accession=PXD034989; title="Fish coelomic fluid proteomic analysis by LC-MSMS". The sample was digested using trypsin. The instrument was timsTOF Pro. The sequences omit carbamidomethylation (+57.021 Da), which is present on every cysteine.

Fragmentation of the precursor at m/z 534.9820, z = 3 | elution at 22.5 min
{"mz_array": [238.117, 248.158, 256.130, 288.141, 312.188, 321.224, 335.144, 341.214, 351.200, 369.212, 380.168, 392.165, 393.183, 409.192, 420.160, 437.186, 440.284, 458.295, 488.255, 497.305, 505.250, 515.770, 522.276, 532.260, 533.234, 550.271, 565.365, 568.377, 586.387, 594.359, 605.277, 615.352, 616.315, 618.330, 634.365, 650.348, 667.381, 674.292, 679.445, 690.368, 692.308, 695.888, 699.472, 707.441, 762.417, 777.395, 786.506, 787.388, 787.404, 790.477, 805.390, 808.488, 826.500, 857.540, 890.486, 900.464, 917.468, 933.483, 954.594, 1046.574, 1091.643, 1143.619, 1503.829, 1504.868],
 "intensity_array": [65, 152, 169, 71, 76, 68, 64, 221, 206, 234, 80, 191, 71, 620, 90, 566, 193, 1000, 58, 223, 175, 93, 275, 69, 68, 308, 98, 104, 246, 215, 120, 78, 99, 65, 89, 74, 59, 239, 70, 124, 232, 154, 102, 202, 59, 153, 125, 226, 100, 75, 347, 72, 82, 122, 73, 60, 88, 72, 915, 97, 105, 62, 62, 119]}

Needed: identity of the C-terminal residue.
Residue: lysine (K).

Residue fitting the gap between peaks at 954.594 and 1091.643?
The interval measures 137.049 and matches histidine (H), residue mass 137.059.

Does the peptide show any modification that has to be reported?
No, nothing to report.

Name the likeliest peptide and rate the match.
VLGNAGHPASIKPITK (99%)

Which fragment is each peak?
248.158 y2+ | 458.295 y4+ | 586.387 y5+ | 699.472 y6+ | 786.506 y7+ | 857.540 y8+ | 954.594 y9+ | 1091.643 y10+ | 667.381 y13++ | 695.888 y14++ | 440.284 y4-H2O+ | 568.377 y5-H2O+ | 238.117 internal-PAS-H2O | 256.130 internal-PAS | 312.188 internal-PIT | 369.212 internal-PASI | 380.168 internal-NAGH | 393.183 internal-HPAS | 497.305 internal-PASIK | 594.359 internal-PASIKP

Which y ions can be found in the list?
y2, y4, y5, y6, y7, y8, y9, y10, y13 and y14.

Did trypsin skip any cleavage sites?
None present.

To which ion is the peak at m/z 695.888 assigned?
For m/z 695.888, the assignment is y14++: the last 14 residues (GNAGHPASIKPITK), charge 2+.

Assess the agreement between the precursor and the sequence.
Computed m/z 534.9824, giving -0.7 ppm error.